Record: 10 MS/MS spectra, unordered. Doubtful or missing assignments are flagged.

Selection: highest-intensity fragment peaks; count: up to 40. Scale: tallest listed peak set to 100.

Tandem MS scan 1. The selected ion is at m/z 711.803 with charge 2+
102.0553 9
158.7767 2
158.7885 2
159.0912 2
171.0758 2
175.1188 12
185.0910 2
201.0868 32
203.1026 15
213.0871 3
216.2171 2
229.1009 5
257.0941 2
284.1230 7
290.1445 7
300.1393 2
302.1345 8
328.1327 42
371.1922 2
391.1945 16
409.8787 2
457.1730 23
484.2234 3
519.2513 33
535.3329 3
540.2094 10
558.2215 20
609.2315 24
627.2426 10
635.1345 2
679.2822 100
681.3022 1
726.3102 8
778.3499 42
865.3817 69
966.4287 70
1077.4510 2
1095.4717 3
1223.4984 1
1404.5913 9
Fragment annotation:
175.1188 y1+ +R
290.1445 y2+ +D
391.1945 y3+ +T
519.2513 y5+ +GA
679.2822 y6+ +C[Carbamidomethyl]
778.3499 y7+ +V
865.3817 y8+ +S
966.4287 y9+ +T
1095.4717 y10+ +E
257.0941 b2+ +C[Pyro-carbamidomethyl]L
328.1327 b3+ +A
457.1730 b4+ +E
558.2215 b5+ +T
1077.4510 y10-H2O+
540.2094 b5-H2O+
627.2426 b6-H2O+
726.3102 b7-H2O+
229.1009 a2+
300.1393 a3+
201.0868 int AE
284.1230 int AET-H2O
302.1345 int AET
102.0553 imm E
ID: C[Pyro-carbamidomethyl]LAETSVC[Carbamidomethyl]GATDR
Match confidence: 0.75
Neutral mass: 1421.591 Da

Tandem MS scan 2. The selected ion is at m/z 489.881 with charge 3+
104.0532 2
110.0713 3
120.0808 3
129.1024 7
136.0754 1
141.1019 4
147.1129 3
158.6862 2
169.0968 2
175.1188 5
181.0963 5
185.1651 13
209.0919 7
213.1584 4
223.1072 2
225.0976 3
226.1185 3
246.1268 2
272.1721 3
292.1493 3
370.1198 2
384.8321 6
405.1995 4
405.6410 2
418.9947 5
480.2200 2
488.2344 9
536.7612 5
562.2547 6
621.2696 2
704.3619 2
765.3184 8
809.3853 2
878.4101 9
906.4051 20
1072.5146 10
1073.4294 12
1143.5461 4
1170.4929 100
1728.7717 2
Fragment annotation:
175.1188 y1+ +R
272.1721 y2+ +P
292.1493 y5++ +SHS
809.3853 y7+ +PE
405.1995 y7++
1073.4294 y9+ +PS[Phospho]
1170.4929 y10+ +P
621.2696 y11++ +A
878.4101 y8-H3PO4+
488.2344 y9-H3PO4++
1072.5146 y10-H3PO4+
536.7612 y10-H3PO4++
1143.5461 y11-H3PO4+
209.0919 b2-H2O+
141.1019 int PA-CO
169.0968 int PA
225.0976 int SH
110.0713 imm H
ID: EPAPPS[Phospho]PESHSPR
Match confidence: 0.98
From protein: Acyl-CoA-binding domain-containing protein 4 (ACBD4, Q8NC06)
Position in protein: 161-173
Neutral mass: 1466.621 Da

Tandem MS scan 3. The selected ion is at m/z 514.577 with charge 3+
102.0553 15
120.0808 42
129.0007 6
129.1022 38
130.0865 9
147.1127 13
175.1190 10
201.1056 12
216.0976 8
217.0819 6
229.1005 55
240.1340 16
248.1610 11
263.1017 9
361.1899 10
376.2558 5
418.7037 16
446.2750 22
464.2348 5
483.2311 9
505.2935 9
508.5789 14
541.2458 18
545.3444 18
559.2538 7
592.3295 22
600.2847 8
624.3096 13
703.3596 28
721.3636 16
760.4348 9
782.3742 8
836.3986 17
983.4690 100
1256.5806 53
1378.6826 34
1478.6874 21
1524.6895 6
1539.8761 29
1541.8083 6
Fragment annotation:
446.2750 y4+
361.1899 y6++ +QM[Oxidation]
836.3986 y7+ +D
418.7037 y7++
703.3596 y6-H2O+
508.5789 precursor-H2O+++
102.0553 imm E
ID: TSSTLSEDQM[Oxidation]SRLA
Match confidence: 0.85
From protein: Phosphatidylinositol 3-kinase catalytic subunit type 3 (PIK3C3, Q8NEB9)
Position in protein: 163-176
Neutral mass: 1540.709 Da
Cleavage: one end was not made by the enzyme

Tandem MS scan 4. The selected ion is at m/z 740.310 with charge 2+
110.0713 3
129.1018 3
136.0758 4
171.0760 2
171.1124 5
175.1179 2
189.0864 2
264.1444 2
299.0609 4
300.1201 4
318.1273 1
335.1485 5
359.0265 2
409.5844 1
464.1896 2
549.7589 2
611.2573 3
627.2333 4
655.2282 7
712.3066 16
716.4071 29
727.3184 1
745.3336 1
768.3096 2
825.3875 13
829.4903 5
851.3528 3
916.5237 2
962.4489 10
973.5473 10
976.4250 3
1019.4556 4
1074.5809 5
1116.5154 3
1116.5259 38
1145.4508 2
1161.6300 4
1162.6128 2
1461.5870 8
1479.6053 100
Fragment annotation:
175.1179 y1+ +R
335.1485 y2+ +C[Carbamidomethyl]
464.1896 y3+ +E
611.2573 y4+ +F
712.3066 y5+ +T
825.3875 y6+ +L
962.4489 y7+ +H
1019.4556 y8+ +G
1116.5259 y9+ +P
655.2282 b6+
768.3096 b7+ +L
1145.4508 b10+ +TFE
318.1273 y2-NH3+
549.7589 y9-H2O++
851.3528 b8-H2O+
627.2333 a6+
1479.6053 precursor+
110.0713 imm H
136.0758 imm Y
ID: C[Pyro-carbamidomethyl]GYPGHLTFEC[Carbamidomethyl]R
Match confidence: 0.70
Neutral mass: 1478.605 Da

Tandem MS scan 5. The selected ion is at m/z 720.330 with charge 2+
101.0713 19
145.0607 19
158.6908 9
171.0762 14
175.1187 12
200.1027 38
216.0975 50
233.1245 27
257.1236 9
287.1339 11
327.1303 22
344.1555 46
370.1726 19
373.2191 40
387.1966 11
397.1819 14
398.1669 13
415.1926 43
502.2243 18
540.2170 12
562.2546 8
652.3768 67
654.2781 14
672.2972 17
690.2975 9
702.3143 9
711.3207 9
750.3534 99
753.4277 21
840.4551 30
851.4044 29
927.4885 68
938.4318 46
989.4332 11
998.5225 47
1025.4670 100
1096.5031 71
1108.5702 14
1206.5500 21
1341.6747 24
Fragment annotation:
175.1187 y1+ +R
373.2191 y3+ +PT
540.2170 y4+ +S[Phospho]
750.3534 y6+ +PL
851.4044 y7+ +T
938.4318 y8+ +S
1025.4670 y9+ +S
1096.5031 y10+ +A
145.0607 b2+ +SG
216.0975 b3+ +A
344.1555 b4+ +Q
415.1926 b5+ +A
502.2243 b6+ +S
690.2975 b8+ +ST
652.3768 y6-H3PO4+
753.4277 y7-H3PO4+
840.4551 y8-H3PO4+
927.4885 y9-H3PO4+
998.5225 y10-H3PO4+
1206.5500 y11-H2O+
327.1303 b4-NH3+
397.1819 b5-H2O+
398.1669 b5-NH3+
672.2972 b8-H2O+
387.1966 a5+
711.3207 precursor-H2O++
200.1027 int AQ
257.1236 int GAQ
287.1339 int QAS
101.0713 imm Q
ID: SGAQASSTPLS[Phospho]PTR
Match confidence: 0.99
From protein: Prelamin-A/C (LMNA, P02545)
Position in protein: 12-25
Neutral mass: 1438.645 Da

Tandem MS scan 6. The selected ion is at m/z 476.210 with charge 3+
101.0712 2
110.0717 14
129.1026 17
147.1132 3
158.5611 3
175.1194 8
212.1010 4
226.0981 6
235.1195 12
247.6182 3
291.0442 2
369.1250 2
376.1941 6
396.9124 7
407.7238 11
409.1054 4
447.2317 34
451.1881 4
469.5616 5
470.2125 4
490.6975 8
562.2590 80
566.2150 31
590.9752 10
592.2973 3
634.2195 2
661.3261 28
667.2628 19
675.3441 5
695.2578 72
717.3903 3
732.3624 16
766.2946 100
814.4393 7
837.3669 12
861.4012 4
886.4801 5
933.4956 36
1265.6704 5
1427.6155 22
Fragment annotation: none
ID: no peptide assigned
Neutral mass: 1425.608 Da

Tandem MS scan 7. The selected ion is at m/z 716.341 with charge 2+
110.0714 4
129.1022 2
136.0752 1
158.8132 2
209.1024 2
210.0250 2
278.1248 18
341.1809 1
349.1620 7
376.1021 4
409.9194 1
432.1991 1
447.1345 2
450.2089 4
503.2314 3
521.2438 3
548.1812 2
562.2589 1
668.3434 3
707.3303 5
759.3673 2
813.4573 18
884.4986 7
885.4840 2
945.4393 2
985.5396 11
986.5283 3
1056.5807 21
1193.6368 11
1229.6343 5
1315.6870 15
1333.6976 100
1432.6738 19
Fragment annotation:
813.4573 y8+
884.4986 y9+ +A
985.5396 y10+ +T
1056.5807 y11+ +A
1193.6368 y12+ +H
376.1021 b3+ +S[Phospho]AH
447.1345 b4+ +A
548.1812 b5+ +T
278.1248 b3-H3PO4+
349.1620 b4-H3PO4+
450.2089 b5-H3PO4+
521.2438 b6-H3PO4+
707.3303 precursor-H2O++
209.1024 int AH
341.1809 int ATAP
110.0714 imm H
ID: S[Phospho]AHATAPVNIAGSR
Match confidence: 0.90
From protein: Serine/arginine repetitive matrix protein 2 (SRRM2, Q9UQ35)
Position in protein: 2343-2356
Neutral mass: 1430.667 Da

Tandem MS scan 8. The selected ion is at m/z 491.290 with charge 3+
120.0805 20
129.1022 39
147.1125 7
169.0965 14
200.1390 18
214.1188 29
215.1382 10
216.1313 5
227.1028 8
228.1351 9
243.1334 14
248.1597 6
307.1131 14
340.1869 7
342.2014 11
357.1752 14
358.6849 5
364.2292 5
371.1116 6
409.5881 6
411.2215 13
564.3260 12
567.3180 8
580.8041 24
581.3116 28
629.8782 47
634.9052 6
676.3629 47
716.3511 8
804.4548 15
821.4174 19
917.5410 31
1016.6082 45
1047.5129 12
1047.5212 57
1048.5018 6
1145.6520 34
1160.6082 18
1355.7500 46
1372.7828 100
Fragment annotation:
147.1125 y1+ +K
248.1597 y2+ +T
676.3629 y5+ +PW[Dioxidation]I
804.4548 y6+ +K
917.5410 y7+ +I
1016.6082 y8+ +V
1145.6520 y9+ +E
629.8782 y10++ +L
1372.7828 y11+ +N
214.1188 b2+ +VN
129.1022 y1-H2O+
564.3260 y9-H2O++
1355.7500 y11-NH3+
200.1390 int NL-CO
215.1382 int IT
228.1351 int NL
243.1334 int LE
342.2014 int LEV
357.1752 int NLE
ID: VNLEVIKPW[Dioxidation]ITK
Match confidence: 0.85
From protein: Serine/arginine repetitive matrix protein 1 (SRRM1, Q8IYB3)
Position in protein: 43-54
Neutral mass: 1470.848 Da

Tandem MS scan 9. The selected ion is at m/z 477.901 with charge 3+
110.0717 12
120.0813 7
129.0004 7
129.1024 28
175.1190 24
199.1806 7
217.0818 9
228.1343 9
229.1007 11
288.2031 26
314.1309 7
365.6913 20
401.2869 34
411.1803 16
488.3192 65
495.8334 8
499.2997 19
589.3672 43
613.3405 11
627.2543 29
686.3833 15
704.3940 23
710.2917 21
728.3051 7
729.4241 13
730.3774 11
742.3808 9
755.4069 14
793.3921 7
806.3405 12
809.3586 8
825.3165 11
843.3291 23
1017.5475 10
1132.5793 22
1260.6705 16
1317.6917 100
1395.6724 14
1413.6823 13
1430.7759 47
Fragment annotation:
175.1190 y1+ +R
488.3192 y4+ +VLT
589.3672 y5+ +T
843.3291 b7+
825.3165 b7-H2O+
ID: Y[Phospho]APDKTSTVLTR
Match confidence: 0.30
Neutral mass: 1430.681 Da

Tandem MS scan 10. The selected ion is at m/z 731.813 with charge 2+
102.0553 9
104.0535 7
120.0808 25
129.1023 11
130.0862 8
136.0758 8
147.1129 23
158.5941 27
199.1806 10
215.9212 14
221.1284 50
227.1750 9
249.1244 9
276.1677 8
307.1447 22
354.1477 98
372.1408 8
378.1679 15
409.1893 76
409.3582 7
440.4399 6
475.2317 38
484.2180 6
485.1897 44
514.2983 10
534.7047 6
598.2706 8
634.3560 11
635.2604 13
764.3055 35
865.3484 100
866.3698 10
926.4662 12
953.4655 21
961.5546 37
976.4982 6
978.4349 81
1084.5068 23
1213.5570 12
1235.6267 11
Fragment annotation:
147.1129 y1+ +K
307.1447 y2+ +C[Carbamidomethyl]
475.2317 y4+ +PA
635.2604 y5+ +C[Carbamidomethyl]
764.3055 y6+ +E
865.3484 y7+ +T
978.4349 y8+ +L
354.1477 b3+ +C[Pyro-carbamidomethyl]PL
485.1897 b4+ +M
598.2706 b5+ +L
129.1023 y1-H2O+
130.0862 y1-NH3+
102.0553 imm E
104.0535 imm M
ID: C[Pyro-carbamidomethyl]PLMLTEC[Carbamidomethyl]PAC[Carbamidomethyl]K
Match confidence: 0.70
Neutral mass: 1461.611 Da

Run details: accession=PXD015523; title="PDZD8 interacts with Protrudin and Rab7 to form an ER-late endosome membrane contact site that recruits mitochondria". Taxon: Homo sapiens. DSP-crosslinked HCT116 lysates; antibody pull-down on protein G magnetic beads, on-column trypsin digestion, C18 StageTips; 50 cm PepMap column, 140 min gradient, Q Exactive Plus, data-dependent top-10 HCD; MaxQuant/Andromeda peak lists. The protease used was trypsin. Instrument | Q Exactive Plus. Note that fragments of known charge are reported as if singly charged.